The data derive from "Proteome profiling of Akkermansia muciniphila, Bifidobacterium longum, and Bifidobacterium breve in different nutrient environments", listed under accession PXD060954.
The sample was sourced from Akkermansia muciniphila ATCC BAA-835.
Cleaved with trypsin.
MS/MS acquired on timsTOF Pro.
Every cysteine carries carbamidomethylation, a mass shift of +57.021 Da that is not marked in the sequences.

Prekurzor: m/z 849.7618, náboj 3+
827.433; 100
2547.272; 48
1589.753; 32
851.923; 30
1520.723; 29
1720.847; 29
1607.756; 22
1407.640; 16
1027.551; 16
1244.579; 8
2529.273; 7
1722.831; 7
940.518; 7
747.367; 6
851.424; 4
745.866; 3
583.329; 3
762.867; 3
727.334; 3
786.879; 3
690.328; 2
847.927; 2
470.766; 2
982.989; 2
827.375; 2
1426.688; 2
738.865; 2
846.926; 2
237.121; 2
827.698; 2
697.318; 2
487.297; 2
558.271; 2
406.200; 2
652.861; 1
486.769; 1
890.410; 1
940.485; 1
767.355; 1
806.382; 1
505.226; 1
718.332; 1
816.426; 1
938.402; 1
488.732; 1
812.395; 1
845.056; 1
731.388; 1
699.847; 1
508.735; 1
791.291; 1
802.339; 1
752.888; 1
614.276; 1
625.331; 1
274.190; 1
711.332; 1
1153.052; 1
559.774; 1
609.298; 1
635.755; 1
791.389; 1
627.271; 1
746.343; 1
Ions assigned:
- 274.190: y2+ +VR
- 487.297: y4+ +NV
- 827.433: y7+ +PQD
- 940.518: y8+ +I
- 470.766: y8++
- 1027.551: y9+ +S
- 583.329: b6+
- 558.271: b11++
- 1244.579: b12+ +E
- 1407.640: b13+ +Y
- 1520.723: b14+ +L
- 1607.756: b15+ +S
- 1720.847: b16+ +I
- 614.276: b12-NH3++
- 1589.753: b15-H2O+
- 851.923: b16-H2O++
- 2547.272: prec+
Proposed peptides:
1) GVGVNRPGCFAEYLSIPQDNVVR | 0.90
Mods: only the fixed ones
Formula: C111H175N33O34S
Calculated monoisotopic mass: 2546.2700 Da
Intensity explained: 79%
Backbone bonds with an ion: 9 of 22
Protein: L-threonine 3-dehydrogenase (tdh, B2UMC7)
Species: Akkermansia muciniphila
Precursor neutral mass: 2546.264 Da